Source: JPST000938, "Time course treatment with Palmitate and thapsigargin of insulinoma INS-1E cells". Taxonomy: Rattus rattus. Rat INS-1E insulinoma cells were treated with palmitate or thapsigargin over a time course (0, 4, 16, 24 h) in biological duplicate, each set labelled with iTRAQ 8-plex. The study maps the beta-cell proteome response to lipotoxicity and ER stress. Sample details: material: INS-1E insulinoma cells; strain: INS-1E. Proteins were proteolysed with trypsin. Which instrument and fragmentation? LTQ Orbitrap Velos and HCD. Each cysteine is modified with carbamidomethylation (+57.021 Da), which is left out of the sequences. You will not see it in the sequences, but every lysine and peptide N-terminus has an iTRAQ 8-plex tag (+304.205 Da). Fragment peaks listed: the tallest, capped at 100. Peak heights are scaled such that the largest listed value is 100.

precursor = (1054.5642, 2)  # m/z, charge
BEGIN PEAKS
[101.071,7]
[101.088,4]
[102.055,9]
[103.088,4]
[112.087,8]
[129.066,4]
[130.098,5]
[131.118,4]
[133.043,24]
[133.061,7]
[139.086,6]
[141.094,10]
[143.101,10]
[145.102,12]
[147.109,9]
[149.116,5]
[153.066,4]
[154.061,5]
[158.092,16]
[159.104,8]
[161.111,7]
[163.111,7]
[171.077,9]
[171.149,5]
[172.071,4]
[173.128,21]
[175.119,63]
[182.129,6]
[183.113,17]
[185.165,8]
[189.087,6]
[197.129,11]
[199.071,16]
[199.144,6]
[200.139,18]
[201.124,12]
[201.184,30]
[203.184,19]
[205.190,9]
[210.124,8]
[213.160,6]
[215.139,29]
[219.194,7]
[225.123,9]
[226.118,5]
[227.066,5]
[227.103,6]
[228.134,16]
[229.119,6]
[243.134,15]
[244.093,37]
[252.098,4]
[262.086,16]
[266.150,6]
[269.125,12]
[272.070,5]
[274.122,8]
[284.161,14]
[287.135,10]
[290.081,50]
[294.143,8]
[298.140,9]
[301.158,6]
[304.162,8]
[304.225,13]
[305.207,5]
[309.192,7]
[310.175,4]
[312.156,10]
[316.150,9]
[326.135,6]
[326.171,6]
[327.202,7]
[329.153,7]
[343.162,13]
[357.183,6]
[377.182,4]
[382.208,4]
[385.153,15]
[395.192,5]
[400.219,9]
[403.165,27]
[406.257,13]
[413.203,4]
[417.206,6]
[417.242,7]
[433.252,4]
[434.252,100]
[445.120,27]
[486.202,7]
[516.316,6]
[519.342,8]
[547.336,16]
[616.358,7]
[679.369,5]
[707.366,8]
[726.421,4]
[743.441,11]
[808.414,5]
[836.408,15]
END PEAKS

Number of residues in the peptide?
The peptide has 15 residues.

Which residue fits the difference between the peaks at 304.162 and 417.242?
Subtraction gives 113.080, which matches the residue mass of leucine or isoleucine (L/I) (113.084).

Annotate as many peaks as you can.
y1 175.119; y2 304.162; y3 417.242; y4 516.316; y6 743.441; b1 434.252; b2 547.336; b3 707.366; b4 836.408; y1-NH3 158.092; y2-NH3 287.135; y3-NH3 400.219; y6-NH3 726.421; a1 406.257; a2 519.342; a3 679.369; a4 808.414; SID-H2O internal 298.140; SID internal 316.150; QVV internal 327.202; DQV internal 343.162; ICE-H2O internal 385.153; ICE internal 403.165; imm(Q) 101.071; imm(E) 102.055; imm(R-NH3) 112.087; imm(C(cam)) 133.043; whole tag 305.207

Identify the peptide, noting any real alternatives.
1. EICELTSIDQVVLER [99%]

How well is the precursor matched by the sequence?
From the calculated m/z, 1054.5642, an error of 0.0 ppm follows.

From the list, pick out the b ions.
b1, b2, b3 and b4.

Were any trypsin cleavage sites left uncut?
No.

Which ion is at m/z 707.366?
The ion b3 accounts for m/z 707.366: the first 3 residues (EIC), charge 1+.